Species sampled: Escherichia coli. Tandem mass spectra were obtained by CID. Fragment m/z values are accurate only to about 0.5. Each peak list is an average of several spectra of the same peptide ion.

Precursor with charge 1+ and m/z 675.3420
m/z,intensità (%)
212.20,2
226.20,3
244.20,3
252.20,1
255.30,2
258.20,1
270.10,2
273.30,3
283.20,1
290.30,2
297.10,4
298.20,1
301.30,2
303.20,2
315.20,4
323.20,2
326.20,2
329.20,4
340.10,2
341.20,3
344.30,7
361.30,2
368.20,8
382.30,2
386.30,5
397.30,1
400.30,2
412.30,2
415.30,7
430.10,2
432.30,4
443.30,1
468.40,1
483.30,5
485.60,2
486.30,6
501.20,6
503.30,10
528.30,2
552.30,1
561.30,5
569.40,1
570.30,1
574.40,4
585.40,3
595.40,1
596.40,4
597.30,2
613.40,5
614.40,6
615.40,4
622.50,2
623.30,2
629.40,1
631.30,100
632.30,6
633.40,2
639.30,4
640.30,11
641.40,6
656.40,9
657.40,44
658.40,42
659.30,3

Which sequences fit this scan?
{"TAAAADR": "99%"}

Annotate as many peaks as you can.
y5 503.30, precursor-H2O 657.40

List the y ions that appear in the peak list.
y5.

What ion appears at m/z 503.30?
That's y5 at m/z 503.30, in other words the last 5 residues (AAADR), charge 1+.